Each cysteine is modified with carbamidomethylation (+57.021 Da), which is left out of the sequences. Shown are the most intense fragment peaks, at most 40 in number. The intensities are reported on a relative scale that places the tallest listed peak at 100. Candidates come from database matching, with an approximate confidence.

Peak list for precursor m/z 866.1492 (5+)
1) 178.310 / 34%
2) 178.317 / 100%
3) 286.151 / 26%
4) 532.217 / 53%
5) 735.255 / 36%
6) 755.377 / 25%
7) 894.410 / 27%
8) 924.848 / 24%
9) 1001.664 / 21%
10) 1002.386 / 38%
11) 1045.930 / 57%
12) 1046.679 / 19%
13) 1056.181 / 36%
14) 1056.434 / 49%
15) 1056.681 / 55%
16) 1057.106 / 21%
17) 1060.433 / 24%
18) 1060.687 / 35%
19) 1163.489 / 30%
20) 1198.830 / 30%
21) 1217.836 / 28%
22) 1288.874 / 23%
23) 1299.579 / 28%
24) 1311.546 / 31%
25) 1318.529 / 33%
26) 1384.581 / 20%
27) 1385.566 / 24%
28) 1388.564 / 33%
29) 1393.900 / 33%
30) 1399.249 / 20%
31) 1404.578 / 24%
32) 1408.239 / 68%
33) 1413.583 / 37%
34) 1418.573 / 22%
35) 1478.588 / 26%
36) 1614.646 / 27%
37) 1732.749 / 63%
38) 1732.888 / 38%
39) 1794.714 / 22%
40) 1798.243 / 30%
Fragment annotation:
1163.489	z20^2
735.255	c7
924.848	c17^2
1478.588	c26^2
Peptide candidates:
* CECGPGGHVTCQEGAACGPHEECRLEDGVQACHATGCGR (0.60)
Neutral mass: 4325.710 Da

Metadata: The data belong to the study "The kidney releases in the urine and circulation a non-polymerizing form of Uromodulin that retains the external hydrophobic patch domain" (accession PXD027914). The sample was prepared from Homo sapiens. Sample conditions: method: Orbitrap Fusion Lumos, trypsin digest, EThcD. Proteins were subjected to digestion with trypsin. The spectra were recorded with EThcD fragmentation.